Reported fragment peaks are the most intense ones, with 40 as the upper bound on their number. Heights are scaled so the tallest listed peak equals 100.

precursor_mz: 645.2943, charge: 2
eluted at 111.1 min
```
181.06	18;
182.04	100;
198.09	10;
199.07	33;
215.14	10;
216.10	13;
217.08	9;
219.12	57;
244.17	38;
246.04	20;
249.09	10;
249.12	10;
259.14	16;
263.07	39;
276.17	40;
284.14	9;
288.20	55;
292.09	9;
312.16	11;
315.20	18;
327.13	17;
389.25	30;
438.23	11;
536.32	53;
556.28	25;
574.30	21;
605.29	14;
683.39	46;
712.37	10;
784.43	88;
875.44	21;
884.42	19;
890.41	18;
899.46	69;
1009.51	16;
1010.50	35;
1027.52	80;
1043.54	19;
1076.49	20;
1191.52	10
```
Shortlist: {"DM[Oxidation]QDTFFITR": "very strong, 99%"}
Chemical formula: C56H84N14O19S; Precursor mass error: -1.3 ppm; Intensity explained: 52%; Bond coverage: 7 of 9; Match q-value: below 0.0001; Species: Chlorobaculum tepidum; Neutral mass: 1288.574 Da; Order taken from the database: D1-M2, T9-R10
Identified fragments:
```
181.06	18 (?);
182.04	100 (?);
198.09	10 (?);
199.07	33 (b2-CH4SO);
215.14	10 (int(IT));
216.10	13 (?);
217.08	9 (int(DT));
219.12	57 (?);
244.17	38 (?);
246.04	20 (?);
249.09	10 (?);
249.12	10 (int(TF));
259.14	16 (y2-NH3);
263.07	39 (b2);
276.17	40 (y2);
284.14	9 (?);
288.20	55 (?);
292.09	9 (?);
312.16	11 (?);
315.20	18 (?);
327.13	17 (b3-CH4SO);
389.25	30 (y3);
438.23	11 (?);
536.32	53 (y4);
556.28	25 (?);
574.30	21 (?);
605.29	14 (?);
683.39	46 (y5);
712.37	10 (?);
784.43	88 (y6);
875.44	21 (?);
884.42	19 (?);
890.41	18 (?);
899.46	69 (y7);
1009.51	16 (y8-H2O);
1010.50	35 (y8-NH3);
1027.52	80 (y8);
1043.54	19 (?);
1076.49	20 (?);
1191.52	10 (?)
```

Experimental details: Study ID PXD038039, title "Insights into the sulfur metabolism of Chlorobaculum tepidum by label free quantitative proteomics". Source species: Chlorobaculum tepidum TLS. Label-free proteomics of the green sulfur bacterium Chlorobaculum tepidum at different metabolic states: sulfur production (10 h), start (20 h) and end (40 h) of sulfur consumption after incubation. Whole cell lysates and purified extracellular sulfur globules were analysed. Digested with trypsin. Frag. method: HCD.